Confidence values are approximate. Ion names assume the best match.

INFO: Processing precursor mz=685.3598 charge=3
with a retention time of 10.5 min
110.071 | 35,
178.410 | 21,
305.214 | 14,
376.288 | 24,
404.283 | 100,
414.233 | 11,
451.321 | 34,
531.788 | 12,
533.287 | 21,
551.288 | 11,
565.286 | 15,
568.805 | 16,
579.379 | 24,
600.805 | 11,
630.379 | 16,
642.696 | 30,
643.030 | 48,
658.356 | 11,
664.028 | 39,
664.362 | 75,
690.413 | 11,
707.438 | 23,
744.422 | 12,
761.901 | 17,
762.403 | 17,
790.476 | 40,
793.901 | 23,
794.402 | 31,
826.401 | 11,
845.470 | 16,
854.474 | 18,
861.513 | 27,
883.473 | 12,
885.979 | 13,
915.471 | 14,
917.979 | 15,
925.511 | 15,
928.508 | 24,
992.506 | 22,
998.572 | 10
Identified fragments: 451.321 y1 +K(tmtpro); 579.379 y2 +Q; 707.438 y3 +Q; 854.474 y4 +M(ox); 925.511 y5 +A; 531.788 y6^2+ +H; 404.283 b1 +(tmtpro)-V; 630.379 b3 +PE; 744.422 b4 +N; 845.470 b5 +T; 992.506 b6 +M(ox); 565.286 b7^2+ +H; 600.805 b8^2+ +A; 690.413 y3-NH3; 790.476 y4-CH4SO; 861.513 y5-CH4SO; 998.572 y6-CH4SO; 928.508 b6-CH4SO; 376.288 a1; 664.028 precursor-CH4SO^3+; 110.071 immonium H; 305.214 whole tag; 664.362 precursor-CH4SO^3+ isotope
Candidate: (tmtpro)-VPENTM(ox)HAM(ox)QQK(tmtpro)
Assignment confidence: 99%
Precursor error: -0.3 ppm
Intensity explained: 66%
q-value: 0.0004
Neutral mass: 2053.058 Da
Stretches of unproven order: P2-E3

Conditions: Organism: Homo sapiens. Experimental condition: strain: HCT116; material: cell lysate; extract: soluble fraction after 48-58 °C heat gradient; multiplexed treatments: water control, O-acetyl-ADP-ribose, ADP-ribose, nicotinamide, NAD, AMP (1 mM each). Digestion enzyme: trypsin. The instrument in this experiment was Orbitrap Fusion Lumos; ions were fragmented by HCD.